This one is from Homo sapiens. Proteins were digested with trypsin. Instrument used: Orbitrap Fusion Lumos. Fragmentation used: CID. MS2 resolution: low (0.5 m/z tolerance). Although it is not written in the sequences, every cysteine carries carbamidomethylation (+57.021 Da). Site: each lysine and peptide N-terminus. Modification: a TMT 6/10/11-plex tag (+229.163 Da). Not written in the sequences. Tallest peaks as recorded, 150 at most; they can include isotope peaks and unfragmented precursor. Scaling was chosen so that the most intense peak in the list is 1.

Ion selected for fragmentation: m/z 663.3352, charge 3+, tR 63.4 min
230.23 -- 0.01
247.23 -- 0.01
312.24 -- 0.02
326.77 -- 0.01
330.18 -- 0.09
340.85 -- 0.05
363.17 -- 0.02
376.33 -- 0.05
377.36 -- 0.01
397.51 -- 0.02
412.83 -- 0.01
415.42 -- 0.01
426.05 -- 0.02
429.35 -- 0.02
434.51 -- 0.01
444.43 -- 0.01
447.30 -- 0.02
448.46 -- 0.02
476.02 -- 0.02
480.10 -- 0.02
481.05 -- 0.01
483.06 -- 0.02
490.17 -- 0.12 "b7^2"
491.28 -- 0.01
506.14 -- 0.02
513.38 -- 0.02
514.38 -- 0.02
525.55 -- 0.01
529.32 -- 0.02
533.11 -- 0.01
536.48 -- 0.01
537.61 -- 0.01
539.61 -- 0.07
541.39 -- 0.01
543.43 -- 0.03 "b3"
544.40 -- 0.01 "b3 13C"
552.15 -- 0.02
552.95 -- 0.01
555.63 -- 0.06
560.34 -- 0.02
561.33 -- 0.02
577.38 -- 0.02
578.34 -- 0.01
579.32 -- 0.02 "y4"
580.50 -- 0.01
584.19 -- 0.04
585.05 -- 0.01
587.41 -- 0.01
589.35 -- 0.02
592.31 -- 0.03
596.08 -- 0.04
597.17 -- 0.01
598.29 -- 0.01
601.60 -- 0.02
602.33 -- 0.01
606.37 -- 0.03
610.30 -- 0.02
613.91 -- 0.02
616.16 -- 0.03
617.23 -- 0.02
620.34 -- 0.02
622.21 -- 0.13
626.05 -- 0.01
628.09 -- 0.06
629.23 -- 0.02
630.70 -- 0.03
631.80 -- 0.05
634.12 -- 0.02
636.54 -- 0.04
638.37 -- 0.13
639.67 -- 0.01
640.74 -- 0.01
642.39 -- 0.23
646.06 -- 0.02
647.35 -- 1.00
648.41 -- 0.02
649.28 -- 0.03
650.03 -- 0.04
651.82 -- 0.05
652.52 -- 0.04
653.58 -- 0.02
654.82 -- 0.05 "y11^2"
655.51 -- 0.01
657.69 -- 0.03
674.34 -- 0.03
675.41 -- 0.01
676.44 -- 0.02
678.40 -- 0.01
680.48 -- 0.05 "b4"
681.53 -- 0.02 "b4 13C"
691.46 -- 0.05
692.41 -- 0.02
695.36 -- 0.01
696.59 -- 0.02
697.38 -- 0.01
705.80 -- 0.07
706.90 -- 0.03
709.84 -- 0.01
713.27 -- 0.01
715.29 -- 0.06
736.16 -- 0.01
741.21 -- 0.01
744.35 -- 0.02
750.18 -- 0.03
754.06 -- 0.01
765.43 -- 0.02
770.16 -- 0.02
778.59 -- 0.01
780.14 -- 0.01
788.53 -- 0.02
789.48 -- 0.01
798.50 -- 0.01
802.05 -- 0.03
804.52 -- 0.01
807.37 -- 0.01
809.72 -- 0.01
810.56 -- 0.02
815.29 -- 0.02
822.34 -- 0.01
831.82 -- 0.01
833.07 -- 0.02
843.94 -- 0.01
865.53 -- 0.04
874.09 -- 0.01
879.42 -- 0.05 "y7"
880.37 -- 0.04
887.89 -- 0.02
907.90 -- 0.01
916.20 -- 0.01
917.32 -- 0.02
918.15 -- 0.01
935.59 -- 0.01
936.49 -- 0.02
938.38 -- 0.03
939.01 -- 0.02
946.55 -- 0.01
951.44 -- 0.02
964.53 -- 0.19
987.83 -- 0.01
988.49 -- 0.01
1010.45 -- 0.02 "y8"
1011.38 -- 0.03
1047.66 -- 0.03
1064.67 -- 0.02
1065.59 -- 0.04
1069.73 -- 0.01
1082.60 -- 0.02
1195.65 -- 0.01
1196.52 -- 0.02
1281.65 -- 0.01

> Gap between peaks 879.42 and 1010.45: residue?
Peak-to-peak difference 131.03; matches methionine (M), residue mass 131.04.

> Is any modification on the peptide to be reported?
Yes. To be listed: oxidation on M13.

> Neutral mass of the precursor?
Evaluating 3 × (m/z − 1.00728) gives 1986.984 Da.

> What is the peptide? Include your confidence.
LLSHLGQMGQDEM(ox)QR
P(correct): 98%
Competing matches: none found

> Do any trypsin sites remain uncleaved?
No missed cleavages.

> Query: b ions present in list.
b3, b4 and b7.

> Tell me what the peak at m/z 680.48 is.
Peak at m/z 680.48, assigned b4: the first 4 residues (LLSH), charge 1+.